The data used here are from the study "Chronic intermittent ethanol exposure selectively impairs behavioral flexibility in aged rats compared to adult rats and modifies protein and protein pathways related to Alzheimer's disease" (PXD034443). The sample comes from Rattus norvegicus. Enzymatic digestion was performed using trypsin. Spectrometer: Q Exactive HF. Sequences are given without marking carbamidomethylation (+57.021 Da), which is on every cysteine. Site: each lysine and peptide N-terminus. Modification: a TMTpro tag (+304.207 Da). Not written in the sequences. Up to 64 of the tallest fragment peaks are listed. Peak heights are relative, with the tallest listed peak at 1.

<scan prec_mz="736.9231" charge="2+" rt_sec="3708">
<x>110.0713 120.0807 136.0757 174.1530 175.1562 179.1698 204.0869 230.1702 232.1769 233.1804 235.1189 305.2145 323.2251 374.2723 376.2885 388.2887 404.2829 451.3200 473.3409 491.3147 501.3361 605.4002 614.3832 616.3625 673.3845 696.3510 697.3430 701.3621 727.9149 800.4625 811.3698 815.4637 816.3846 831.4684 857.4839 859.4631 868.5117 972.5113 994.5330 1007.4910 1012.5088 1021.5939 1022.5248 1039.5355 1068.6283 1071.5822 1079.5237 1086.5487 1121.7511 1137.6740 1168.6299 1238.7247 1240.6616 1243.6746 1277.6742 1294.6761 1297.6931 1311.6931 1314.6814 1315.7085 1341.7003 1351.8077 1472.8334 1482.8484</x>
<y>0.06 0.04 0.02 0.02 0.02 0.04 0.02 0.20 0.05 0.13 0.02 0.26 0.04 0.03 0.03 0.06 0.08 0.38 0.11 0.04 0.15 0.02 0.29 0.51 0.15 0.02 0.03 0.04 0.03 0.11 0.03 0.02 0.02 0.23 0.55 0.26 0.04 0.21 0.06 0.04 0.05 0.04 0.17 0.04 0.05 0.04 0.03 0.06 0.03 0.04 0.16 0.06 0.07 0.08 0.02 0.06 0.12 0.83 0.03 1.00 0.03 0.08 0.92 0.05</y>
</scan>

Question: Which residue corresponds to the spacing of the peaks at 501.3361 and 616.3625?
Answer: Peak-to-peak difference 115.0264; matches aspartate (D), residue mass 115.0269.

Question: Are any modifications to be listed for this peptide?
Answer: No, nothing to report.

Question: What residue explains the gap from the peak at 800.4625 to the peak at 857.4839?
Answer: The separation is 57.0214, consistent with glycine (G) at residue mass 57.0215.

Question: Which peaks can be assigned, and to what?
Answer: 136.0757 [imm(Y)], 305.2145 [cleaved tag], 374.2723 [a1], 451.3200 [y1], 473.3409 [a2], 501.3361 [b2], 614.3832 [y2], 616.3625 [b3], 673.3845 [b4], 727.9149 [parent-H2O++], 800.4625 [y3], 831.4684 [a5], 857.4839 [y4], 859.4631 [b5], 972.5113 [y5], 994.5330 [a6], 1022.5248 [b6], 1071.5822 [y6], 1472.8334 [parent]

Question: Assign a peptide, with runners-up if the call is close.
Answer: PVDGWYK, very strong